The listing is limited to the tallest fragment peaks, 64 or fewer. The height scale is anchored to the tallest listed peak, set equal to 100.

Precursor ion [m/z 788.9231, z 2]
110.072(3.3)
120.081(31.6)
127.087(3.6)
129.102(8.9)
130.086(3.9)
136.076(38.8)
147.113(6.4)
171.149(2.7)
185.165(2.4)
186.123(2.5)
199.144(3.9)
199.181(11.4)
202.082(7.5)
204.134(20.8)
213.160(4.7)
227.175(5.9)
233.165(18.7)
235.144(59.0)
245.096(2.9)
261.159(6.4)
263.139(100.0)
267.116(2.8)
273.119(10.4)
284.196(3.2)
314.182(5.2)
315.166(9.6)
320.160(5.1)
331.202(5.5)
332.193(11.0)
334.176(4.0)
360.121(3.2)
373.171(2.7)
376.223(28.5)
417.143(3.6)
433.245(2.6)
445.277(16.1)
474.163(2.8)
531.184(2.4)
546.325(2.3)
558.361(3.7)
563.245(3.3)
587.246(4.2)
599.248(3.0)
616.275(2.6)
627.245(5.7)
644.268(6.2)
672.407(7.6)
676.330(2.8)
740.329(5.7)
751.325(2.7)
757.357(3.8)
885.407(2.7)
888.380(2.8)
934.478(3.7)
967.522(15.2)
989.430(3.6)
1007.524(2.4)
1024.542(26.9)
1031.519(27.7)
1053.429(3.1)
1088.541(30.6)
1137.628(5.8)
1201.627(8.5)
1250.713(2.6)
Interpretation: YVLLGPM(ox)DNILQGK
Probability: 0.99
Mods: oxidation on M7; Calculated monoisotopic mass: 1575.8331 Da; Precursor error: -0.9 ppm; Intensity explained: 74%; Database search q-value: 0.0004
Assigned peaks:
110.072(3.3) ?
120.081(31.6) ?
127.087(3.6) ?
129.102(8.9) y1-H2O
130.086(3.9) y1-NH3
136.076(38.8) immonium Y
147.113(6.4) y1
171.149(2.7) ?
185.165(2.4) int VL-CO
186.123(2.5) y2-H2O
199.144(3.9) ?
199.181(11.4) int LL-CO
202.082(7.5) ?
204.134(20.8) y2
213.160(4.7) int VL
227.175(5.9) int LL
233.165(18.7) ?
235.144(59.0) a2
245.096(2.9) int PM(ox)
261.159(6.4) ?
263.139(100.0) b2
267.116(2.8) ?
273.119(10.4) ?
284.196(3.2) int LLG
314.182(5.2) y3-H2O
315.166(9.6) y3-NH3
320.160(5.1) ?
331.202(5.5) ?
332.193(11.0) y3
334.176(4.0) ?
360.121(3.2) int PM(ox)D
373.171(2.7) ?
376.223(28.5) b3
417.143(3.6) int GPM(ox)D
433.245(2.6) ?
445.277(16.1) y4
474.163(2.8) int PM(ox)DN
531.184(2.4) ?
546.325(2.3) b5
558.361(3.7) y5
563.245(3.3) ?
587.246(4.2) int PM(ox)DNI
599.248(3.0) ?
616.275(2.6) ?
627.245(5.7) ?
644.268(6.2) ?
672.407(7.6) y6
676.330(2.8) ?
740.329(5.7) ?
751.325(2.7) ?
757.357(3.8) ?
885.407(2.7) ?
888.380(2.8) ?
934.478(3.7) ?
967.522(15.2) y9-CH4SO
989.430(3.6) ?
1007.524(2.4) ?
1024.542(26.9) y10-CH4SO
1031.519(27.7) y9
1053.429(3.1) ?
1088.541(30.6) y10
1137.628(5.8) y11-CH4SO
1201.627(8.5) y11
1250.713(2.6) y12-CH4SO

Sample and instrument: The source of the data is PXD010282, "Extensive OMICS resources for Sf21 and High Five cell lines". Organisms in this study: Spodoptera frugiperda and Trichoplusia ni. Conditions of this sample: strain: Sf21; material: cells; extract: tryptic peptides, high pH reversed-phase prefractionated; method: MaxQuant Andromeda peak list, HCD FTMS. Proteolytic enzyme: trypsin. The peak lists were processed by MaxQuant, which moves fragments of known charge to their 1+ m/z.